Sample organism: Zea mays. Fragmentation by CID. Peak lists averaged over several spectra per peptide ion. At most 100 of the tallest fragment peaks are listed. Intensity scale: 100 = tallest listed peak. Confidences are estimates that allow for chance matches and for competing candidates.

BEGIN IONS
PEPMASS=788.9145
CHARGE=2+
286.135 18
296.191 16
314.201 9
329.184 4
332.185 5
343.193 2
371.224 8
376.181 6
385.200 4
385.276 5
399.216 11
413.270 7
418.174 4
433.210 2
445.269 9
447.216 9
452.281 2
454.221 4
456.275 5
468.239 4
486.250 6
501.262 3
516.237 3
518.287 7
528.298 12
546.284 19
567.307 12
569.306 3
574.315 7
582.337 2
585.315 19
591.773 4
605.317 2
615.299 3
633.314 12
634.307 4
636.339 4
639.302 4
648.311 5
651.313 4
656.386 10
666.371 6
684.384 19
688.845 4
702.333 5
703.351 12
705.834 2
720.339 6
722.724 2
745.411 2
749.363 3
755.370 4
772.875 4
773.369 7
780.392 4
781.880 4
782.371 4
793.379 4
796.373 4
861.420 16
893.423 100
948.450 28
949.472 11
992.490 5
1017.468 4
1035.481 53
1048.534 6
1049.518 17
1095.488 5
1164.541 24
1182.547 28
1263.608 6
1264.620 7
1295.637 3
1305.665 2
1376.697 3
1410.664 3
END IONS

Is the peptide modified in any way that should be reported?
No modifications to list.

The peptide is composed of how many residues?
The peptide has 14 residues.

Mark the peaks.
296.191 [b3-H2O]; 314.201 [b3]; 385.200 [int LVDG]; 385.276 [a4]; 413.270 [b4]; 447.216 [y7++]; 528.298 [b5]; 546.284 [y4]; 567.307 [b6-H2O]; 585.315 [b6]; 615.299 [y5-H2O]; 633.314 [y5]; 634.307 [y5 iso1]; 656.386 [a7]; 666.371 [b7-H2O]; 684.384 [b7]; 688.845 [y12++]; 780.392 [parent-NH3++]; 796.373 [y6]; 893.423 [y7]; 992.490 [y8]; 1049.518 [y9]; 1164.541 [y10]; 1263.608 [y11]; 1264.620 [y11 iso1]; 1376.697 [y12]

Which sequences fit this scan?
VTLVDGVPYSEELR
Confidence: very strong, 99%

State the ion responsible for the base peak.
The identity of the m/z 893.423 peak is y7: the last 7 residues (PYSEELR), charge 1+.

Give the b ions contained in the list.
b3, b4, b5, b6 and b7.

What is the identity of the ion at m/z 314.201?
Assignment for m/z 314.201: b3, i.e. the first 3 residues (VTL), charge 1+.